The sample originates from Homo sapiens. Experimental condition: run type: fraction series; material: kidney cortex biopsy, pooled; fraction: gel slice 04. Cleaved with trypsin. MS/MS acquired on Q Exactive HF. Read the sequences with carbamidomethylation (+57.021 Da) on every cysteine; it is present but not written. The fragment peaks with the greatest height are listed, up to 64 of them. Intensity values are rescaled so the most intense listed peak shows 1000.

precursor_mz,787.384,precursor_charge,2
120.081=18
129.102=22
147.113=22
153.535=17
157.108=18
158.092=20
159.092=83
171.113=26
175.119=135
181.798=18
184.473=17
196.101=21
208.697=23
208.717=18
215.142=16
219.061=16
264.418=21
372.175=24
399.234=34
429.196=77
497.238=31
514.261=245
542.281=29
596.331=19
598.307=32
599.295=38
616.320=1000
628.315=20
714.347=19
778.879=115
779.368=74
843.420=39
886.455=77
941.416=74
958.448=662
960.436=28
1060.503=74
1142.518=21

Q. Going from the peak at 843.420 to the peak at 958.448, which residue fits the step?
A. It works out to 115.028, which fits aspartate (D) (residue mass 115.027).

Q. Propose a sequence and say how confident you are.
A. RLEDISEDPSWAR
Confidence in the match: 99%

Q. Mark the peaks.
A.
| m/z | ion |
|---|---|
| 175.12 | y1 |
| 616.32 | y5 |
| 1060.50 | y9 |
| 399.23 | b3 |
| 514.26 | b4 |
| 843.42 | b7 |
| 958.45 | b8 |
| 1142.52 | b10 |
| 157.11 | y1-H2O |
| 158.09 | y1-NH3 |
| 598.31 | y5-H2O |
| 599.30 | y5-NH3 |
| 497.24 | b4-NH3 |
| 941.42 | b8-NH3 |
| 778.88 | precursor-NH3^2 |
| 159.09 | Imm-W |

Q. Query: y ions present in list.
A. y1, y5 and y9.